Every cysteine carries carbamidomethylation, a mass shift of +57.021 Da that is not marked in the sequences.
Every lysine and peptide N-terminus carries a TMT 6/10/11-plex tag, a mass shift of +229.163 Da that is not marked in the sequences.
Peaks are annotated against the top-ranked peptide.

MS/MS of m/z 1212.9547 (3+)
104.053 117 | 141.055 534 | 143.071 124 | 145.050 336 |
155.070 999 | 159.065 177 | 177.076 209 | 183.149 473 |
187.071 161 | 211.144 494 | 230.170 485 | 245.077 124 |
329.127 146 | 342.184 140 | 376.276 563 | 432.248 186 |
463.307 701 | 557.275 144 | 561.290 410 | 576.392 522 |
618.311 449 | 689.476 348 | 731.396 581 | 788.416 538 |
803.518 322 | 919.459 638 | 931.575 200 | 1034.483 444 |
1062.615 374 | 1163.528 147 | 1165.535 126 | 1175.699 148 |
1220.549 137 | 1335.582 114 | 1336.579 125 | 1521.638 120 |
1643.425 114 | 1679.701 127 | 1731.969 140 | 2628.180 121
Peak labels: [(104.053, "imm(M)"), (183.149, "LP-CO internal"), (187.071, "EG internal"), (211.144, "LP internal"), (230.170, "whole tag"), (245.077, "DE internal"), (342.184, "PIM internal"), (376.276, "y1"), (432.248, "b2"), (463.307, "y2"), (557.275, "PIMQS internal"), (561.290, "b3"), (576.392, "y3"), (618.311, "b4"), (689.476, "y4"), (731.396, "b5"), (788.416, "b6"), (803.518, "y5"), (919.459, "b7"), (931.575, "y6"), (1034.483, "b8"), (1062.615, "y7"), (1163.528, "b9"), (1175.699, "y8"), (1220.549, "b10"), (1335.582, "b11"), (1336.579, "b11 13C"), (1521.638, "b13"), (1679.701, "b15"), (1731.969, "y13")]
Sequences that fit:
1. AMEGLGMDEGDGEASILPIMQSIMQNLLSK	0.99
Formula: C149[13C]8H264N36[15N]2O51S4 | Theoretical neutral mass: 3635.8325 Da | Error: +2.7 ppm | Share of listed intensity explained: 77% | Cleavages seen: 21 of 29 | Organism: Mus musculus

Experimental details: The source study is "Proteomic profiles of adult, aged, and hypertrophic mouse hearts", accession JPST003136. The biological source of the sample is Mus musculus. Sample conditions: strain: C57BL/6J; material: heart left ventricle. For digestion, trypsin was used. Acquisition: HCD on Q Exactive.